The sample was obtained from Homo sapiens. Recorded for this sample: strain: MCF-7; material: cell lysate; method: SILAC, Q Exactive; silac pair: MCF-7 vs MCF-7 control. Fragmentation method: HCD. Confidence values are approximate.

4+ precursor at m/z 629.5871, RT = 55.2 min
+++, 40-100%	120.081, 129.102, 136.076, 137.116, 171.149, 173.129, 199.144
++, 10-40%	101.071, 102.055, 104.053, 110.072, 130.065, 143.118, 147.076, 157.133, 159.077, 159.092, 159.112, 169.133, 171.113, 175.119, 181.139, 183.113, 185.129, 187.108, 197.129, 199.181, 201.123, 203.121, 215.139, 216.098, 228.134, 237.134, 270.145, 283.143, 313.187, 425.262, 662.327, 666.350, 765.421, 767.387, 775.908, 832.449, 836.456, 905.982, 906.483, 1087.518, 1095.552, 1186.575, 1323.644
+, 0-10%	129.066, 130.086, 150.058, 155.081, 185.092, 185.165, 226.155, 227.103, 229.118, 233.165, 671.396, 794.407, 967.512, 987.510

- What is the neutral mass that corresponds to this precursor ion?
  By the relation M = (m/z − 1.00728) × 4, M is 2514.319 Da.

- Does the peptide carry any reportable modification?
  No, none.

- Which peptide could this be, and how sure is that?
  VVAGTNYFIKVHVGDEDFVHLR
Estimated confidence: secure, 99%

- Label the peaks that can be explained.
  m/z 101.071: AG-CO internal
m/z 102.055: E immonium
m/z 110.072: H immonium
m/z 120.081: F immonium
m/z 129.066: AG internal
m/z 136.076: Y immonium
m/z 143.118: VA-CO internal
m/z 159.077: GT internal
m/z 171.113: VA internal
m/z 171.149: a2
m/z 175.119: y1
m/z 199.144: b2
m/z 216.098: TN internal
m/z 228.134: VAG internal
m/z 237.134: VH internal
m/z 425.262: y3
m/z 662.327: y11++
m/z 671.396: y5
m/z 767.387: y13-NH3++
m/z 775.908: y13++
m/z 832.449: y14++
m/z 905.982: y15++
m/z 906.483: y15++ iso1
m/z 987.510: y16++
m/z 1087.518: y9
m/z 1186.575: y10
m/z 1323.644: y11

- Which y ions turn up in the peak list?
  y1, y3, y5, y9, y10, y11, y13, y14, y15 and y16.